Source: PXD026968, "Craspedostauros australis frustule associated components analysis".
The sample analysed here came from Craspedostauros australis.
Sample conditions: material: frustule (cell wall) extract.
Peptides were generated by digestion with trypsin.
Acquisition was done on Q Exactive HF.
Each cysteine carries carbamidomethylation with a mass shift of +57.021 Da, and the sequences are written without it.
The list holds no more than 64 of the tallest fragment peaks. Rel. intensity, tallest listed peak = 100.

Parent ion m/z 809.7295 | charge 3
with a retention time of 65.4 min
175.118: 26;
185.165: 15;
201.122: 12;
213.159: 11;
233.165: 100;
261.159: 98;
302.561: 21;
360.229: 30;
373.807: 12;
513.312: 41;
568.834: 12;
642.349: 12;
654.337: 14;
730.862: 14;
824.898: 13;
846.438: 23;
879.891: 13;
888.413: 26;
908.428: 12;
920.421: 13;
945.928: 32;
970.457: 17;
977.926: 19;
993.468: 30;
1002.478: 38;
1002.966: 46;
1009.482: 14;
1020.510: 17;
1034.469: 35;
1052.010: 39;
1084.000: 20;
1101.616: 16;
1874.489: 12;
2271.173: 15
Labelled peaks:
a2 233.165
b2 261.159
y4 513.312
y18-CH4SO++ 1052.010
y17++ 1034.469
y16-CH4SO++ 945.928
y8 993.468
b3 360.229
y15-CH4SO++ 888.413
y1 175.118
y7 846.438
y18++ 1084.000
y16++ 977.926
internal LV-CO 185.165
y15++ 920.421
y5 642.349
internal LV 213.159
Assignment: FLVLDEADRM[Oxidation]LDM[Oxidation]GFEPQIR
Certainty: probable
Chemical formula: C106H167N27O34S2
Monoisotopic mass: 2426.1610 Da
Precursor error: +2.3 ppm
Share of listed intensity explained: 66%
Bond coverage: 9 of 19
Taxon: Craspedostauros australis
Precursor neutral mass: 2426.167 Da
Order taken from the database: F1-L2, E6-D12, G14-F15, P17-I19